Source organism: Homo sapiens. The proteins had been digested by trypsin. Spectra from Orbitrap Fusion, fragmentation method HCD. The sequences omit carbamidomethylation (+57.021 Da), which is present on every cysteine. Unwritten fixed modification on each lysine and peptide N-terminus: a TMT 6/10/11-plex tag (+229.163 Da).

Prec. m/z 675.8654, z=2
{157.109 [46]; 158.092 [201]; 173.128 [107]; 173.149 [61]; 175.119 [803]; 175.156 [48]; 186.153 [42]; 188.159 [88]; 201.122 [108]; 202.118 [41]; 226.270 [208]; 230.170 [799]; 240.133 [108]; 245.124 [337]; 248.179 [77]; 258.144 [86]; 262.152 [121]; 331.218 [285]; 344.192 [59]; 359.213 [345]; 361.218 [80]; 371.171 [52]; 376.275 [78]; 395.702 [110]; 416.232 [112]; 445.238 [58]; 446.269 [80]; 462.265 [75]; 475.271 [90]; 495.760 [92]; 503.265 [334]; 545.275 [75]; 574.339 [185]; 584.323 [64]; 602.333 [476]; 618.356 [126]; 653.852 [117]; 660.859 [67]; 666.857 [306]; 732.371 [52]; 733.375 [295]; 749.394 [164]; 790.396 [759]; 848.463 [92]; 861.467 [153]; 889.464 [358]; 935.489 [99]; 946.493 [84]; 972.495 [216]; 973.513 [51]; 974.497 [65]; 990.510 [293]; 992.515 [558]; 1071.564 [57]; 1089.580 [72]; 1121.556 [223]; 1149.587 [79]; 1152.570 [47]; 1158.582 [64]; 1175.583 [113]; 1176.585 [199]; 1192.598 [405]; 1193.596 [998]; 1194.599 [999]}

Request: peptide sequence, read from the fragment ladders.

Precursor m/z 675.8654 at 2+ works out to 1349.716 Da neutral mass.

y series, C-terminal end first, starting from the mass of water plus a proton (19.018):
y1 175.119: +156.101 = R
y2 262.152: +87.033 = S
y3 361.218: +99.066 = V
y4 462.265: +101.047 = T
y? 618.356: +156.091 = a mass that would fit R, or G + V
y? 749.394: +131.038 = M
y? 848.463: +99.069 = V
y? 935.489: +87.026 = S
y? 992.515: +57.026 = G
Whole peptide (MH+) minus the last y ion: 358.21 = E with the terminal +229.16

The b series is read from the N-terminus and starts from a proton (1.007):
b1 359.213: +358.206 = E with the terminal +229.16
b2 416.232: +57.019 = G
b3 503.265: +87.033 = S
b4 602.333: +99.068 = V
b5 733.375: +131.042 = M
b6 790.396: +57.021 = G
b7 889.464: +99.068 = V
b8 990.510: +101.046 = T
b9 1089.580: +99.070 = V
The whole peptide (MH+ - H2O) lies 243.13 above the last b ion, matching a mass that would fit R + S

With a calculated mass of 1349.718 Da, EGSVMGVTVSR is the matched peptide.

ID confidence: high, 99%
Assignments:
157.109,y1-18
158.092,y1-17
173.128,internal-VT-28
175.119,y1
201.122,internal-VT
230.170,tag ion
240.133,internal-GVT-18
245.124,y2-17
258.144,internal-GVT
262.152,y2
331.218,a1
344.192,y3-17
359.213,b1
361.218,y3
416.232,b2
445.238,y4-17
462.265,y4
475.271,a3
503.265,b3
574.339,a4
584.323,b4-18
602.333,b4
618.356,y6
666.857,precursor-18^2
732.371,y7-17
733.375,b5
749.394,y7
790.396,b6
848.463,y8
861.467,a7
889.464,b7
935.489,y9
972.495,b8-18
974.497,y10-18
990.510,b8
992.515,y10
1071.564,b9-18
1089.580,b9